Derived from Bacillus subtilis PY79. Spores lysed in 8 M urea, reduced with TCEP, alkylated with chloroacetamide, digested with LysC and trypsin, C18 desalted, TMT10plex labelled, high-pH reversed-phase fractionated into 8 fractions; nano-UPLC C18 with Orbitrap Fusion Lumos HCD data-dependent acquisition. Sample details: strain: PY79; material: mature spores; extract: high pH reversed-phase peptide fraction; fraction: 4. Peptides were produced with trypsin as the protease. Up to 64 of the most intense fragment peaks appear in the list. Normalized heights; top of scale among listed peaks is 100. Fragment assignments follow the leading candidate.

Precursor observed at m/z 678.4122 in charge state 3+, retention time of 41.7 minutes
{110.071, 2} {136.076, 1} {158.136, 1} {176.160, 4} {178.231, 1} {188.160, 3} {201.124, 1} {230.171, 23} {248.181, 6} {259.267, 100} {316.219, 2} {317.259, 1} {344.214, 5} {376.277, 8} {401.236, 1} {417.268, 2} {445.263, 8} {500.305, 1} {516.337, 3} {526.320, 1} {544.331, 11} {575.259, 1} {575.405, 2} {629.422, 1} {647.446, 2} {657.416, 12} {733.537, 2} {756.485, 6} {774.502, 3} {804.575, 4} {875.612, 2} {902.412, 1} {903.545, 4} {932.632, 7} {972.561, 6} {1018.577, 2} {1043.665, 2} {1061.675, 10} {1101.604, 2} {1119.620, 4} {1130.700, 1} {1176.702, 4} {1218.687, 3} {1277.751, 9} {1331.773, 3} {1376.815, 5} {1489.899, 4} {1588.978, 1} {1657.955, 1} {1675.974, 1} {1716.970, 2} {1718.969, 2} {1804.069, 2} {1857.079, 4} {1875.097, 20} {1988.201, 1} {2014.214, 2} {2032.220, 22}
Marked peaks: 376.277 = y1+; 733.537 = y2+; 804.575 = y3+; 875.612 = y4+; 932.632 = y5+; 1061.675 = y6+; 1176.702 = y7+; 1277.751 = y8+; 1376.815 = y9+; 1489.899 = y10+; 1588.978 = y11+; 344.214 = b1+; 445.263 = b2+; 544.331 = b3+; 657.416 = b4+; 756.485 = b5+; 972.561 = b7+; 1101.604 = b8+; 1657.955 = b12+; 1043.665 = y6-H2O+; 526.320 = b3-H2O+; 316.219 = a1+; 417.268 = a2+; 516.337 = a3+; 629.422 = a4+; 230.171 = cleaved tag
Assignment: [+229.1629]-NTVLVTDEGAAK[+229.1629]K[+229.1629]
Assignment confidence: 99%
Mods: a TMT 6/10/11-plex tag on the N-terminus, a TMT 6/10/11-plex tag on K12 and a TMT 6/10/11-plex tag on K13 | Chemical formula: C81[13C]12H160N19[15N]3O27 | Precursor error: +0.5 ppm | Bonds covered: 12 of 12 | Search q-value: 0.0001 | Protein: Central glycolytic genes regulator (cggR, O32253) | Position in protein: 323-335 | Neutral mass: 2032.215 Da